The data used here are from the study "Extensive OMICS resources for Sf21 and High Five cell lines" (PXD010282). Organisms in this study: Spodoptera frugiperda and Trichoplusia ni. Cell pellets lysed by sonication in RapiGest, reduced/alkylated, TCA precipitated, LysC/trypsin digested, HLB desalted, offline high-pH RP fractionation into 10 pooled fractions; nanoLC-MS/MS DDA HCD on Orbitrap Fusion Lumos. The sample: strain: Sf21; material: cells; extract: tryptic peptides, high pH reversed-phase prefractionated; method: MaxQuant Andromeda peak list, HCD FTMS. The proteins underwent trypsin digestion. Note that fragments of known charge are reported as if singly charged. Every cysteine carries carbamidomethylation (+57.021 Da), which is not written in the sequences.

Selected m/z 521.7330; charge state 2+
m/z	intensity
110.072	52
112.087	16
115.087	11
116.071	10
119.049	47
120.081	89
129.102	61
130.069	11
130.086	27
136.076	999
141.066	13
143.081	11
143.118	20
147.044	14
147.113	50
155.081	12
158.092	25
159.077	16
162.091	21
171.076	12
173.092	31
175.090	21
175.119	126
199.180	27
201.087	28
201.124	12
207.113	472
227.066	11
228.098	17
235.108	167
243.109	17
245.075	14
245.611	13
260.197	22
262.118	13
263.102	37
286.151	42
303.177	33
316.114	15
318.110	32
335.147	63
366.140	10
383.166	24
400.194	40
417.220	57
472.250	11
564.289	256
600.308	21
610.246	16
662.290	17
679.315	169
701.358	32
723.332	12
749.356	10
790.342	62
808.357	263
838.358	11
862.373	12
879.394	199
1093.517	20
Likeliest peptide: YAEDFNQR - 99%
Calculated mass: 1041.4516 Da
Intensity explained: 81%
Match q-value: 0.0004
Observed mass: 1041.451 Da
Annotated peaks: y1 175.119 | y2 303.177 | y3 417.220 | y4 564.289 | y5 679.315 | y6 808.357 | y7 879.394 | b2 235.108 | y1-NH3 158.092 | y2-NH3 286.151 | y3-NH3 400.194 | y5-NH3 662.290 | y6-H2O 790.342 | y7-NH3 862.373 | a2 207.113 | int. AE-CO 173.092 | int. AE 201.087 | int. ED-H2O 227.066 | int. NQ 243.109 | int. ED 245.075 | int. FN 262.118 | int. DF 263.102 | int. AED 316.114 | imm. R-NH3 112.087 | imm. F 120.081 | imm. Y 136.076